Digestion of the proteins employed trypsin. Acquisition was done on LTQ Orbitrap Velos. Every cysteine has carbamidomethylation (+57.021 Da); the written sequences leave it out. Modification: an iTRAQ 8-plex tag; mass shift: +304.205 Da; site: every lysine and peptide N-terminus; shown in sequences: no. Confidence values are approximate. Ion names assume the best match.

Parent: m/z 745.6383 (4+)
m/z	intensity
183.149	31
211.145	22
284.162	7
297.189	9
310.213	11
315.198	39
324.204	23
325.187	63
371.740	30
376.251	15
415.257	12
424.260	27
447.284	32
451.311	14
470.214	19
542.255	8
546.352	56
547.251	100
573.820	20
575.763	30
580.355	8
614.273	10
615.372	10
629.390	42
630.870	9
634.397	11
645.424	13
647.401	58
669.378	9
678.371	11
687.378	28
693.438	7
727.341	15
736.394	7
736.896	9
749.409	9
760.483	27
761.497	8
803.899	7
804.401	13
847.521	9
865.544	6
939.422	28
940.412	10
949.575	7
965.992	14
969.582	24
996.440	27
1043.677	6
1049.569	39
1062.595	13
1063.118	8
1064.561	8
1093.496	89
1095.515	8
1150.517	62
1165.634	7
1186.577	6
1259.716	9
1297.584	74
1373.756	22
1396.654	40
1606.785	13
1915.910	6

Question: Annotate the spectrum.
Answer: 727.341 is y5, 939.422 is y7 +PN[+0.9840], 470.214 is y7^2+, 996.440 is y8 +G, 1093.496 is y9 +P, 547.251 is y9^2+, 1150.517 is y10 +G, 575.763 is y10^2+, 1297.584 is y11 +F, 1396.654 is y12 +V, 1606.785 is y14 +PI, 803.899 is y14^2+, 965.992 is y17^2+ +PIN, 376.251 is b1 +A, 447.284 is b2 +A, 546.352 is b3 +V, 647.401 is b4 +T, 760.483 is b5 +L, 847.521 is b6 +S, 1049.569 is b8 +SD, 1259.716 is b10 +PI, 1373.756 is b11 +N, 629.390 is b4-H2O, 183.149 is internal-PI-CO, 211.145 is internal-PI, 310.213 is internal-PIV, 325.187 is internal-PIN, 634.397 is internal-PINPIV, 804.401 is y14^2+ M+1

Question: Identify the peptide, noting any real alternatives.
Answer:
- AAVTLSSDPINPIVFGPGPN[+0.9840]EEFFR 0.98

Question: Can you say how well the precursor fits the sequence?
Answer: Taking 745.6406 as the calculated m/z, the error equals -3.1 ppm.

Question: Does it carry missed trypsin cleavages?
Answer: It has none.

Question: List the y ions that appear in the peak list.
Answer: y5, y7, y8, y9, y10, y11, y12, y14 and y17.